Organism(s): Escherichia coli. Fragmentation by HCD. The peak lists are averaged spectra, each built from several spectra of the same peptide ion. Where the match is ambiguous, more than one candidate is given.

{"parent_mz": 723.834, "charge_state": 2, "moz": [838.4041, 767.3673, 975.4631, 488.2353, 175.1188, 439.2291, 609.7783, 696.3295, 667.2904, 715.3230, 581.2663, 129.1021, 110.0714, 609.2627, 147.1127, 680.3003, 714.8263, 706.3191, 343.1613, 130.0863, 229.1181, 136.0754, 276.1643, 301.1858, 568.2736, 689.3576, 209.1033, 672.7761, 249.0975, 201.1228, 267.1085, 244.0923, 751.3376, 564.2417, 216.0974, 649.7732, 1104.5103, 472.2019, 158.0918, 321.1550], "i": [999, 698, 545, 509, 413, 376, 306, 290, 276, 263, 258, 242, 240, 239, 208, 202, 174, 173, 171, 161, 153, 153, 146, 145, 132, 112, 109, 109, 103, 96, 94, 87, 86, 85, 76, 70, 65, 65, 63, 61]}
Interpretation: IDNEHAAQEYTR, confident, 99%
Modified residues: none | Theoretical neutral mass: 1445.6535 Da | Explained intensity: 84% | Order taken from the database: none
Fragment ions:
mz,ion
110.07,imm. H
136.08,imm. Y
158.09,y1-NH3
175.12,y1
201.12,a2
209.10,HA internal
216.10,NE-CO internal
229.12,b2
244.09,NE internal
249.10,EH-H2O internal
267.11,EH internal
276.16,y2
343.16,b3
439.23,y3
472.20,b4
488.24,y8 2+
568.27,y4
581.27,a5
609.26,b5
609.78,y10 2+
667.29,y11 2+
680.30,b6
696.33,y5
714.83,precursor-H2O 2+
715.32,precursor-NH3 2+
751.34,b7
767.37,y6
838.40,y7
975.46,y8
1104.51,y9